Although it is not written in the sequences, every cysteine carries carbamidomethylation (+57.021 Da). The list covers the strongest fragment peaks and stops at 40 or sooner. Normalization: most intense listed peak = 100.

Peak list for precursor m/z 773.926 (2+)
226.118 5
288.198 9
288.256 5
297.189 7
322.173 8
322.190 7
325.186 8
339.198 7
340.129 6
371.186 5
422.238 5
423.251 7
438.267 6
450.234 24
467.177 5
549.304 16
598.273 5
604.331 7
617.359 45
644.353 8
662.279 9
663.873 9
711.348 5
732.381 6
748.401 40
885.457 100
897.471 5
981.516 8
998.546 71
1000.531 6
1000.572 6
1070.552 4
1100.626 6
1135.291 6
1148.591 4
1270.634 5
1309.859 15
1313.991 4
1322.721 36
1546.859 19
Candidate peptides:
#1 [-17.0265]-QLPQVLHMSELLR (prob. 99%)
Modifications: cyclisation to pyroglutamate on the N-terminus | Chemical formula: C69H115N19O19S | Intensity explained: 70% | Observed mass: 1545.837 Da
Assigned peaks:
internal-PQ 226.118
y2+ 288.198
b3+ 322.173
internal-PQV 325.186
a4+ 422.238
internal-LPQV 438.267
b4+ 450.234
b5+ 549.304
y10-H2O++ 604.331
y5+ 617.359
y6+ 748.401
y7+ 885.457
y8-NH3+ 981.516
y8+ 998.546
y11+ 1322.721

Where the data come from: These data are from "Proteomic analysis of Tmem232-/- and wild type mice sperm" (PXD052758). The origin of the sample is Mus musculus. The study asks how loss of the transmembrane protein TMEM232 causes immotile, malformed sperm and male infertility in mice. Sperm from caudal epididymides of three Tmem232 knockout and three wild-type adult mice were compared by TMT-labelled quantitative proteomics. Sample details: material: sperm from caudal epididymis; time: 8 weeks old; multiplexed genotypes: Tmem232 knockout and wild type. Proteolytic enzyme: trypsin. Mass spectrometer used: timsTOF Pro. Fragments with a clear isotope pattern were recalculated as singly charged ions.